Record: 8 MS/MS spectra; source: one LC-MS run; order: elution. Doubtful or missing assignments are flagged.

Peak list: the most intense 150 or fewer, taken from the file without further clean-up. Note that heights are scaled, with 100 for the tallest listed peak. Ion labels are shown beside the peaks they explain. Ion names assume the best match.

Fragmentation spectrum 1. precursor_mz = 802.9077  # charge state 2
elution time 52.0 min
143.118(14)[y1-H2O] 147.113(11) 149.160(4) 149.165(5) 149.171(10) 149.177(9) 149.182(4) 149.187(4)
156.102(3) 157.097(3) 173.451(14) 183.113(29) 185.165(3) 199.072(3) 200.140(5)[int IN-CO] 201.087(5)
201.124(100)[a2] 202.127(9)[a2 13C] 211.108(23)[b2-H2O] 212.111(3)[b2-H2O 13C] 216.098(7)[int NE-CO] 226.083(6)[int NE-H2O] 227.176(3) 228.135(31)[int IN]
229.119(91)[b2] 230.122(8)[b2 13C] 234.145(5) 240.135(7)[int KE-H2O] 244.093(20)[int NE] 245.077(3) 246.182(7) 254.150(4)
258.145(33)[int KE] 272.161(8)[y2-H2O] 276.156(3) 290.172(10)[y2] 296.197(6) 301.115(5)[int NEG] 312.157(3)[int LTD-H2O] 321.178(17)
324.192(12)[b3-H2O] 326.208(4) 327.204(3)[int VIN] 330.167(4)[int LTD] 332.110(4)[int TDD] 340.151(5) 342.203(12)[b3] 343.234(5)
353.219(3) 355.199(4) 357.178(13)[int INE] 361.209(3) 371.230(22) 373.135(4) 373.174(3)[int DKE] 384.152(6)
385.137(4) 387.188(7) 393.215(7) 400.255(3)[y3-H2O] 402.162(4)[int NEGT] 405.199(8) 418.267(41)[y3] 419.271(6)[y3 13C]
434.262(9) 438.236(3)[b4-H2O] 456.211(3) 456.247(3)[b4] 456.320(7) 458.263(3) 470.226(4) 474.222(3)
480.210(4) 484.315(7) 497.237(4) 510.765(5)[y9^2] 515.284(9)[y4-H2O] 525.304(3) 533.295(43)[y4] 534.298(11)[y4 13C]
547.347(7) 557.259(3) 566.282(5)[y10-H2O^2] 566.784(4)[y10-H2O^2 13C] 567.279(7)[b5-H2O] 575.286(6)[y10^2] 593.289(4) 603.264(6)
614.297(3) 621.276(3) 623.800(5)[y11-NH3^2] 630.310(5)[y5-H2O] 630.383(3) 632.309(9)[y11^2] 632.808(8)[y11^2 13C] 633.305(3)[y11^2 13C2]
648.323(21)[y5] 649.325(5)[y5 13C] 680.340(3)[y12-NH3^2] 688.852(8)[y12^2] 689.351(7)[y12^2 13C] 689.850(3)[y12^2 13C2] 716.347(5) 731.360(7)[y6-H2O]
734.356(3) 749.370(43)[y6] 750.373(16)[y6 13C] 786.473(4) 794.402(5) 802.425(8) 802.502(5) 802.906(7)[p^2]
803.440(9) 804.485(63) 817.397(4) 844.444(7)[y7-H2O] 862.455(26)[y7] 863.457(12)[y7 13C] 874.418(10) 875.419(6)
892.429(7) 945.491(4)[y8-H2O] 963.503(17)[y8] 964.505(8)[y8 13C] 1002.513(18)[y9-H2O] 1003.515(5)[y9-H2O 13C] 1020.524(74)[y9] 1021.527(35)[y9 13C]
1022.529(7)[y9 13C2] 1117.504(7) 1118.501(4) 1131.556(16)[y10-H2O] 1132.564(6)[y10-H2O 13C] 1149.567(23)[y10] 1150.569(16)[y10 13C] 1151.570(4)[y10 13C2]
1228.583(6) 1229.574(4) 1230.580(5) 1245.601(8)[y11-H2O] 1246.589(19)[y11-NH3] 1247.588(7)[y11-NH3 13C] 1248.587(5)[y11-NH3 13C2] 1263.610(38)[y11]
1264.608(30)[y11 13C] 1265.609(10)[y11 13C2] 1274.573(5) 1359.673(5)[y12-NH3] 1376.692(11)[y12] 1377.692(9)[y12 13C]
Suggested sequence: EVINEGTLTDDKEK[Methyl] - 0.45; or EVINEGTLTDDKE[Methyl]K - 0.30; or EVINEGTLTDDK[Methyl]EK - 0.15
Same sequence; the site is what is uncertain.

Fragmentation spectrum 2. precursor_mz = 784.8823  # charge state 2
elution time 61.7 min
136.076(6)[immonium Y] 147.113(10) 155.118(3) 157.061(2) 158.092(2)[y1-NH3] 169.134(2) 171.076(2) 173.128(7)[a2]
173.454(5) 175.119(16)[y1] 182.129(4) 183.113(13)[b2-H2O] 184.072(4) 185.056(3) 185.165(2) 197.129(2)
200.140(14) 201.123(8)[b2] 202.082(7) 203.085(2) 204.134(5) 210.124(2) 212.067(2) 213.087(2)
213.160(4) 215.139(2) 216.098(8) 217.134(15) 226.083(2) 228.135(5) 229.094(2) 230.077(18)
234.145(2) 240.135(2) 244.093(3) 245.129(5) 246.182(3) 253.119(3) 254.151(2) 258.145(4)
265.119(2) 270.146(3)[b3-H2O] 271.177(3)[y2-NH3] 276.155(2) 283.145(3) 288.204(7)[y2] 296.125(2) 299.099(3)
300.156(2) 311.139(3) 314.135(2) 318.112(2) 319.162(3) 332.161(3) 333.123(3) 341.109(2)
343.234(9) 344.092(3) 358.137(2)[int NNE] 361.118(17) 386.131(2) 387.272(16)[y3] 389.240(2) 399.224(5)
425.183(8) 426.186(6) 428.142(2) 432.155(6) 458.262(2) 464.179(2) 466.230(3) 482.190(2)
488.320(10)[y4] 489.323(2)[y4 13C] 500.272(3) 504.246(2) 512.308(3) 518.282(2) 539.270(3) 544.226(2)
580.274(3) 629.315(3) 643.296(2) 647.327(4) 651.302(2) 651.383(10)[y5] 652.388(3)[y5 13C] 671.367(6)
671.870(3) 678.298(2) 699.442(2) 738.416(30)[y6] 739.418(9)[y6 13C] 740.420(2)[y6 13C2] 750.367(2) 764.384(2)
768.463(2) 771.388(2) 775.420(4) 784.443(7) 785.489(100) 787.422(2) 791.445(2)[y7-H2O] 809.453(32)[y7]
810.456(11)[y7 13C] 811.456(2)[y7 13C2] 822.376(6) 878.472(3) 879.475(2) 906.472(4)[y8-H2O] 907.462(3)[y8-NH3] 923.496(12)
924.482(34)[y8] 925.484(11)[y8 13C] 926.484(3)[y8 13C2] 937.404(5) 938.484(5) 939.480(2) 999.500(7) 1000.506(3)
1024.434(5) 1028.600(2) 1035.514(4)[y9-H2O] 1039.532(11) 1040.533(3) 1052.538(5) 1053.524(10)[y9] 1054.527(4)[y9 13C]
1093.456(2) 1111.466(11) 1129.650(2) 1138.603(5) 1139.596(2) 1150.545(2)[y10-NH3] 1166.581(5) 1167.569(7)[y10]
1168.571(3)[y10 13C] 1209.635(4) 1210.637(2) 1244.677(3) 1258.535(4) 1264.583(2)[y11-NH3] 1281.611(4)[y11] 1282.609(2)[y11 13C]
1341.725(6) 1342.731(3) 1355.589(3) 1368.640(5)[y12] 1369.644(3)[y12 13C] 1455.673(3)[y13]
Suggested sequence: LSSNNEN[Deamidated]ASYTVLR - 0.55; or LSSNN[Deamidated]ENASYTVLR - 0.30; or LSSN[Deamidated]NENASYTVLR - 0.15
Same sequence; the site is what is uncertain.

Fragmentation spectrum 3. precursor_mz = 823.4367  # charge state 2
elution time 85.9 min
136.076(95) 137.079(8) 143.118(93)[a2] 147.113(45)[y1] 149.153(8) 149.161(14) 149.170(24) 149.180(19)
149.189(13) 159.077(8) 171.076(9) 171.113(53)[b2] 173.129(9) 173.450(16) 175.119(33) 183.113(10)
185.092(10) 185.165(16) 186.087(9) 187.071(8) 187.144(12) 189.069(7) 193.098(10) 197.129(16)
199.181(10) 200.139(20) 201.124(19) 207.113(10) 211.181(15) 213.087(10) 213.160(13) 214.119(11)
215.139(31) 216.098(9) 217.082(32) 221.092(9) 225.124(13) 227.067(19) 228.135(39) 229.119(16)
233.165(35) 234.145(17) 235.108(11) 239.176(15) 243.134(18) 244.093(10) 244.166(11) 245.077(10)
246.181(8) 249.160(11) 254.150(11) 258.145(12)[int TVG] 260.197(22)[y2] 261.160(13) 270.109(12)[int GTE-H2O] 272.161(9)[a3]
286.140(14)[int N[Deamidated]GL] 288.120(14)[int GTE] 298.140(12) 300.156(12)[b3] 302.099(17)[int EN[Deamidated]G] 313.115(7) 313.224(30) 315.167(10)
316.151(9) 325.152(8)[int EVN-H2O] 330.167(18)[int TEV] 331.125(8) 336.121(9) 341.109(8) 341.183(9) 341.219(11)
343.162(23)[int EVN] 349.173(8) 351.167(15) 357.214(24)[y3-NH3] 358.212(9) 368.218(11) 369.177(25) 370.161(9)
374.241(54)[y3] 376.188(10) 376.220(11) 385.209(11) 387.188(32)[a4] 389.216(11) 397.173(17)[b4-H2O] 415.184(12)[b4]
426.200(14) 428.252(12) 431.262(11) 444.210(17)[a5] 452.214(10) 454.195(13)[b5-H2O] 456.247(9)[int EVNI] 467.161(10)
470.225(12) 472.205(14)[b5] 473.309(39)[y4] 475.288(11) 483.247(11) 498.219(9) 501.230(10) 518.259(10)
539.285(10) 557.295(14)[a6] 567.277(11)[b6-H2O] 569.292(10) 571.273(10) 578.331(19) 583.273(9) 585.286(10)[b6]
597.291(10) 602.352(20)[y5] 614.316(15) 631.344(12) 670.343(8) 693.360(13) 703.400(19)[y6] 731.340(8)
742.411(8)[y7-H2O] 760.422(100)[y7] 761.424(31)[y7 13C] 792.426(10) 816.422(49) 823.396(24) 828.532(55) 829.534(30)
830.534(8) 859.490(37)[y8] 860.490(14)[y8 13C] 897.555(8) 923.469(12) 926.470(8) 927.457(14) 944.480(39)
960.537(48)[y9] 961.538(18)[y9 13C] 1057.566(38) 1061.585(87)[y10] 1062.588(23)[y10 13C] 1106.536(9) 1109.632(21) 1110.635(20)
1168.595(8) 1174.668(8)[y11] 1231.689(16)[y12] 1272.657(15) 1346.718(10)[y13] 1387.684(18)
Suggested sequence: GLEN[Deamidated]GLTTVGTEVNIK - 0.99
Elemental formula: C70H120N18O27
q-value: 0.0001
Order taken from the database: G1-L2

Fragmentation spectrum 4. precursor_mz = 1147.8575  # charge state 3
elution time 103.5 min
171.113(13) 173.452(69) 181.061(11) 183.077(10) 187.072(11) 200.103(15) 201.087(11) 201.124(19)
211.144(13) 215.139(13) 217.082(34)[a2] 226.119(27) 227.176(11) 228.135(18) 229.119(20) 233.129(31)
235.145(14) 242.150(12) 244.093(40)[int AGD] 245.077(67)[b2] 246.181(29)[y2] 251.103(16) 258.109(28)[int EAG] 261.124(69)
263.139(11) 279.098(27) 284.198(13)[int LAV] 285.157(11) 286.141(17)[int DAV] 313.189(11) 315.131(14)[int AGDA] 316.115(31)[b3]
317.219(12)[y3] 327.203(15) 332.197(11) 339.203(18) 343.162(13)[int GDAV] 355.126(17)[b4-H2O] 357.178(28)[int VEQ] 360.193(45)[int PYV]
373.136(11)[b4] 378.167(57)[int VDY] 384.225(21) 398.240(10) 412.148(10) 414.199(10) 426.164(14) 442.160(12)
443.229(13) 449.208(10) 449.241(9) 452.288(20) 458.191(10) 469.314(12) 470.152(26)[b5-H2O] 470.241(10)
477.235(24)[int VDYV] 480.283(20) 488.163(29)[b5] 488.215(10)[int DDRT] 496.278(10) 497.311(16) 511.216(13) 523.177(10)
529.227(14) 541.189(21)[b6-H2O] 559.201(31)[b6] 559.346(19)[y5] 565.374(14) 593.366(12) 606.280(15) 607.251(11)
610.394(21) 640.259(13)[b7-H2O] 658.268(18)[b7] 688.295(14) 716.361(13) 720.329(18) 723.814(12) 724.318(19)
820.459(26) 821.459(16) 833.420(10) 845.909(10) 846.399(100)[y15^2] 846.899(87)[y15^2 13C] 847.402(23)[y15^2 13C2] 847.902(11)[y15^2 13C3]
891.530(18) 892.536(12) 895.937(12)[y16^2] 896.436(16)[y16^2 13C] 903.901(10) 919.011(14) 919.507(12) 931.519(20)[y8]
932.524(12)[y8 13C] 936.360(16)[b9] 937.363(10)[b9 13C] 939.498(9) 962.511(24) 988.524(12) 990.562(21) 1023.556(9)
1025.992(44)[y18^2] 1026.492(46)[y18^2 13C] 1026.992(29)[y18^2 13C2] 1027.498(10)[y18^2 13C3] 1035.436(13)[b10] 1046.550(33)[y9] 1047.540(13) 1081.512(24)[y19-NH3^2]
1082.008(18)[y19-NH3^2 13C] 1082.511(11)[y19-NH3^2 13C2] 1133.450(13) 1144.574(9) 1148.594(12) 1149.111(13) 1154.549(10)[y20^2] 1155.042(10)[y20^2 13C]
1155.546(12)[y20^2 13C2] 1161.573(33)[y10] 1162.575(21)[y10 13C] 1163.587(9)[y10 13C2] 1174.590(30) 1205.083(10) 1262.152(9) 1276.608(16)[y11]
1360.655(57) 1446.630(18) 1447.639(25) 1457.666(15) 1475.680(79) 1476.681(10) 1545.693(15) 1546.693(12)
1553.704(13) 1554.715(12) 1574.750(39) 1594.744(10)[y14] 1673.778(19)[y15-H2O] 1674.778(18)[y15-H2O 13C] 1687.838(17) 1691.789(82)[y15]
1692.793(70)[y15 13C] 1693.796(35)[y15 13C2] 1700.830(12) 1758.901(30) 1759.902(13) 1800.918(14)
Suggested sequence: DEAGDAVDYVVEQPYVPFGNN[Deamidated]DDRTDELAVK - 0.90; or DEAGDAVDYVVEQPYVPFGN[Deamidated]NDDRTDELAVK - 0.05
Same sequence; the site is what is uncertain.
Elemental formula: C149H221N37O57
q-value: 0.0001
Order taken from the database: D1-E2, D8-Y9, E12-Q13, P14-Y15, F18-N20, R24-D26, E27-L28, V30-K31

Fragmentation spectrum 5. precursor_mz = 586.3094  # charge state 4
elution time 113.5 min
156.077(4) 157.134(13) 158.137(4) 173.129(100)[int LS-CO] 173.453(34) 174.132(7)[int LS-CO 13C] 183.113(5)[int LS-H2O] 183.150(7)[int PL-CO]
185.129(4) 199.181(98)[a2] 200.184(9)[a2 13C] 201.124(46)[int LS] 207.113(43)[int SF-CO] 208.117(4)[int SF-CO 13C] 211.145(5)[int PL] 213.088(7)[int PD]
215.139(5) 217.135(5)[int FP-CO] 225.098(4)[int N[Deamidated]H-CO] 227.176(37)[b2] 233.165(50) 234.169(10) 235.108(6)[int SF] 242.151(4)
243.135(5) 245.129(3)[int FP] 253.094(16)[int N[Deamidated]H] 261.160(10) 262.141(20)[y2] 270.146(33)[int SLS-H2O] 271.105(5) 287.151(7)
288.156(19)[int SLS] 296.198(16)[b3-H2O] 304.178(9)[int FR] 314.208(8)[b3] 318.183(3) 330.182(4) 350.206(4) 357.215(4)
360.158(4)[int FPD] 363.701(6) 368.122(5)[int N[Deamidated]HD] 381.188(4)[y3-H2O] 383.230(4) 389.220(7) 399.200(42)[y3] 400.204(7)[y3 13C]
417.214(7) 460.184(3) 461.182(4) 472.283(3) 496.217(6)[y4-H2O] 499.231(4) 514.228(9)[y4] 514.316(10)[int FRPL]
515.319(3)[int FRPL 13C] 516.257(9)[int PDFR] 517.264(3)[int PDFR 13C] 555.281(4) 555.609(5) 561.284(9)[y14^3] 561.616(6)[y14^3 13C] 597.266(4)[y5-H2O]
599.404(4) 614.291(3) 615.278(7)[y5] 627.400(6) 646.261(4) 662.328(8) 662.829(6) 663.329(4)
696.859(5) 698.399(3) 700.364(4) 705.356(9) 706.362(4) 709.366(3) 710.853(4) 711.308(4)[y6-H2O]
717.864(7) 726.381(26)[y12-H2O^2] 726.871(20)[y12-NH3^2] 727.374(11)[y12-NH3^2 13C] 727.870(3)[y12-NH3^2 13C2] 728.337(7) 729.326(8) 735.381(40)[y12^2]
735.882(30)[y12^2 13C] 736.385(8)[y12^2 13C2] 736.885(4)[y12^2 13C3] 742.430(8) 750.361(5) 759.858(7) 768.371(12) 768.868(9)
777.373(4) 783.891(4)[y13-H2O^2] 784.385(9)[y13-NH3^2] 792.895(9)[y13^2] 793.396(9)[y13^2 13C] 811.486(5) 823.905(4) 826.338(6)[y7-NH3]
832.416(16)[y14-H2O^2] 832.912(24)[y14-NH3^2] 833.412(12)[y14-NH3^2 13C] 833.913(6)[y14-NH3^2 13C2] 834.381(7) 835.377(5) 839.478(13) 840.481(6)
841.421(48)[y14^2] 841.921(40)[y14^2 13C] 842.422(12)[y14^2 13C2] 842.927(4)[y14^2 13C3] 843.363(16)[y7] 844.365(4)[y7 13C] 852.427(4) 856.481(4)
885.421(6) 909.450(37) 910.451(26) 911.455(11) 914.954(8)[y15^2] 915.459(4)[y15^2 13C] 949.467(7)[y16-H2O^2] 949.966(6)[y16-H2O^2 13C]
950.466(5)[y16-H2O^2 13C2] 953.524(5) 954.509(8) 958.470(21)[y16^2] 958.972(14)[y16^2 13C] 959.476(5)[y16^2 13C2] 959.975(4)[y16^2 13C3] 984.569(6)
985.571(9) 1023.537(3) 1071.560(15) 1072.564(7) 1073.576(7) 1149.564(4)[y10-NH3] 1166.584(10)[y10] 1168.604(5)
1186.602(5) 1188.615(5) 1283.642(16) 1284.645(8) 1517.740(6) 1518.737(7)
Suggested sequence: LLSLSFPDFRPLINNTN[Deamidated]HDK - 0.98
Elemental formula: C106H164N28O32
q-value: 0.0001
Order taken from the database: F9-R10, P11-I13, D19-K20

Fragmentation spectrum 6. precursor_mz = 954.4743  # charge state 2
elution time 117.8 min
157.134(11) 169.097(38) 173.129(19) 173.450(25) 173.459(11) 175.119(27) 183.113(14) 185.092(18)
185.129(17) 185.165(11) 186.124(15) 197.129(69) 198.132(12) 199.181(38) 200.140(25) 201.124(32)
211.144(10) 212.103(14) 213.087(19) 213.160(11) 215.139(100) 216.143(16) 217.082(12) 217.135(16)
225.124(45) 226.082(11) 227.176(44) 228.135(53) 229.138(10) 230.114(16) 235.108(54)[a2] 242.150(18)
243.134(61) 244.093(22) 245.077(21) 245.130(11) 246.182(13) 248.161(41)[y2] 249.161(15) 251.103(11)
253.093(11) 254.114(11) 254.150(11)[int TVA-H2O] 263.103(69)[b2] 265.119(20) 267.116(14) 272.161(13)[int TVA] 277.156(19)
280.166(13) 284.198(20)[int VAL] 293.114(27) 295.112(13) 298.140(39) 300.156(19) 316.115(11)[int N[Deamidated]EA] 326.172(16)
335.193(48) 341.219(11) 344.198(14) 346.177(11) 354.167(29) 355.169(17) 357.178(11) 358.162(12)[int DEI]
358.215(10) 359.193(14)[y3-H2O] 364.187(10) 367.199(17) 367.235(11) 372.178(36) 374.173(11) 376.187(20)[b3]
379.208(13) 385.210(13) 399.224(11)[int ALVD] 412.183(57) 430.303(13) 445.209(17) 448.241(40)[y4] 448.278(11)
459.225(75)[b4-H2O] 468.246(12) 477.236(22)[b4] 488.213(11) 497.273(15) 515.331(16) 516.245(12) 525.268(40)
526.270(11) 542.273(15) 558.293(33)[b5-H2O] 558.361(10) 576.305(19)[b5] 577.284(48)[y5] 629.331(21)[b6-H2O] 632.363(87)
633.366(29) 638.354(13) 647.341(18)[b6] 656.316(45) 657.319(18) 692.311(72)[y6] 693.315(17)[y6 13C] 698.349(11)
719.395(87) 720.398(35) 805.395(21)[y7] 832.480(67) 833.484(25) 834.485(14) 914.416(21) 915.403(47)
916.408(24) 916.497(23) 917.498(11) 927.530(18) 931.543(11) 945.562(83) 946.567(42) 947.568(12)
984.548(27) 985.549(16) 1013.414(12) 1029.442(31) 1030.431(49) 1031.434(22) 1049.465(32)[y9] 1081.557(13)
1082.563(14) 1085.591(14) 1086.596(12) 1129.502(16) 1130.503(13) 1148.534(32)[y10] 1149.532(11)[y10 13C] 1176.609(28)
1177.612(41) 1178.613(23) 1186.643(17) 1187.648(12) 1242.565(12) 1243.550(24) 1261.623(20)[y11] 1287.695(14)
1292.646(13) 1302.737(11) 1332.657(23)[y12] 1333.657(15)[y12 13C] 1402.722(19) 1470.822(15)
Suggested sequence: DFITVALVDEIN[Deamidated]EAETK - 0.99
Elemental formula: C84H134N18O32
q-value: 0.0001
Order taken from the database: D1-F2, D9-E10, A14-E15, T16-K17

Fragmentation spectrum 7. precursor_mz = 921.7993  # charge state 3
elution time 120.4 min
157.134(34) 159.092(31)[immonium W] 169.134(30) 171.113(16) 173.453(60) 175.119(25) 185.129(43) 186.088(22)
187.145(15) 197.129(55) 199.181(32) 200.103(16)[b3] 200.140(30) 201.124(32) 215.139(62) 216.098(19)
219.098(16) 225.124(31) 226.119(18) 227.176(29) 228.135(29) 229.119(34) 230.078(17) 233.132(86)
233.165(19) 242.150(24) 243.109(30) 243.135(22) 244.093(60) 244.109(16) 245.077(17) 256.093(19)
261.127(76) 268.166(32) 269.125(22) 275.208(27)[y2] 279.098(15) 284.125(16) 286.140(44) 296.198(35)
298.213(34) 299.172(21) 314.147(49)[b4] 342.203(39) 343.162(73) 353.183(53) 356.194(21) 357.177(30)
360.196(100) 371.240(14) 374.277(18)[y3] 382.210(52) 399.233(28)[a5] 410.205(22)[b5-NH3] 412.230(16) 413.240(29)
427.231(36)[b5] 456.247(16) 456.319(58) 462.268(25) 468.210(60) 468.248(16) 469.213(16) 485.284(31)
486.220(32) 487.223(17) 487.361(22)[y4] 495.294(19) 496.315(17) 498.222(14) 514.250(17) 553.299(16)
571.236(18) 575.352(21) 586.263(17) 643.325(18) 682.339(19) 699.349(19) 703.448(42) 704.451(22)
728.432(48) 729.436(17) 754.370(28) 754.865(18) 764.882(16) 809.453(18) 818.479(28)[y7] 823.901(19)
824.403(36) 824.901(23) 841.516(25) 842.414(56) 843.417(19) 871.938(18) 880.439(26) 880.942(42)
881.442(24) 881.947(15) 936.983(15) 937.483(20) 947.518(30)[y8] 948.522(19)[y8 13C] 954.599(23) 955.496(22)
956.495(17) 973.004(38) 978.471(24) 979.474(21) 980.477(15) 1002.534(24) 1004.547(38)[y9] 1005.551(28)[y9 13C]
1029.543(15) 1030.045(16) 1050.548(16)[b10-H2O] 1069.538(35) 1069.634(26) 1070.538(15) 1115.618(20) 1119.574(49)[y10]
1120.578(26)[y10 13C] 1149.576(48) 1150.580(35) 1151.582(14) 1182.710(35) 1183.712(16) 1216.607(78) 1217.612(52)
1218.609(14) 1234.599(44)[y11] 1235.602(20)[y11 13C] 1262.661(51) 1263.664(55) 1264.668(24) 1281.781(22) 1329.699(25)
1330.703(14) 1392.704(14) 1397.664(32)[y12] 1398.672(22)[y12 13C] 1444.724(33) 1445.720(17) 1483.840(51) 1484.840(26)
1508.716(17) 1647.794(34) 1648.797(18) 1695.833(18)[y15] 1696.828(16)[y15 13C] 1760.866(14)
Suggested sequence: AGANIINDIWGLQYDN[Deamidated]GEMAELVKK - 0.99
Elemental formula: C122H191N31O40S
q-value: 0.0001
Order taken from the database: A1-A3, I6-W10, G11-Q13, M19-E21

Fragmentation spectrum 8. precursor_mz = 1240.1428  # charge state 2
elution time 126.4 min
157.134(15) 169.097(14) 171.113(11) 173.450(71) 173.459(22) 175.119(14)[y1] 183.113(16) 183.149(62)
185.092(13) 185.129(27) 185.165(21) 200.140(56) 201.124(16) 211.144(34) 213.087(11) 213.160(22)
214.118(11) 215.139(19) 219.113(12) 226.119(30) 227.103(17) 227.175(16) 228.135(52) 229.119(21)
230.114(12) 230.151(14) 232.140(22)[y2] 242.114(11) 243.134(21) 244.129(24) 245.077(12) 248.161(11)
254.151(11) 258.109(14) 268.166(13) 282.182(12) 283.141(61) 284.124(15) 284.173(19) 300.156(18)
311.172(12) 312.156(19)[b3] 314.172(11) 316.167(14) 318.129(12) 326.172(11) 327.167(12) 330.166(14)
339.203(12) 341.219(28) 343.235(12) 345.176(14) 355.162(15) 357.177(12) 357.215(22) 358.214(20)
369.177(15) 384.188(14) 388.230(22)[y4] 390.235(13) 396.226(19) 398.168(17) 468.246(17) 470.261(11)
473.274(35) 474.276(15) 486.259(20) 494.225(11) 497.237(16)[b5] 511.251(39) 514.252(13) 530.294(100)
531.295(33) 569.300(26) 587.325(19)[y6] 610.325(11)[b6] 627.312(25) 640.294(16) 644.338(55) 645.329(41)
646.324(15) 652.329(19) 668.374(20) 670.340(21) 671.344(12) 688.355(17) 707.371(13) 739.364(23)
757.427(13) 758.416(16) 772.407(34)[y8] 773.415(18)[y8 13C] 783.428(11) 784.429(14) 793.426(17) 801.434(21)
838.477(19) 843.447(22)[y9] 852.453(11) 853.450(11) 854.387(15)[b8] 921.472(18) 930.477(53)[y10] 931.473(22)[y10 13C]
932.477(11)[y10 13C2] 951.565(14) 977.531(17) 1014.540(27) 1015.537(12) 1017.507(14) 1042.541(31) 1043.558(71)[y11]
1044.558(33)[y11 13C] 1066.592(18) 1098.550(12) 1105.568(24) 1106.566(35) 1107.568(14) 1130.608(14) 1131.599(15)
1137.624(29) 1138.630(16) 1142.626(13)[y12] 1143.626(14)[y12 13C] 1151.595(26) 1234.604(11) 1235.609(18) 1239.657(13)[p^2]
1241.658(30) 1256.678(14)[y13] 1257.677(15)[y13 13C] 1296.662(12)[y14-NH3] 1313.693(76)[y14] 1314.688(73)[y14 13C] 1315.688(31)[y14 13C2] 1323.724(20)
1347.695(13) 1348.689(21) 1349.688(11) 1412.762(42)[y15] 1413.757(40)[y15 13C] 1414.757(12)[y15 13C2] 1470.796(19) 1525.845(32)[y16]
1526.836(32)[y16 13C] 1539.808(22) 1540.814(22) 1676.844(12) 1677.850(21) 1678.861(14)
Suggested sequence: VDPANIDEVIVGNVLSAGQAQGVGR at M+1 - 0.60; or something else - 0.40

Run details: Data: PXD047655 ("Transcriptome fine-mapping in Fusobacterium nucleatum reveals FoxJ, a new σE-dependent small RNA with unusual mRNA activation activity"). Species of origin: Fusobacterium nucleatum subsp. nucleatum ATCC 23726. Conditions of this sample: strain: ATCC 23726; material: cells; genome: NZ_CP028109.1. Protein cleavage by trypsin. Recorded with HCD fragmentation (instrument: Orbitrap Fusion).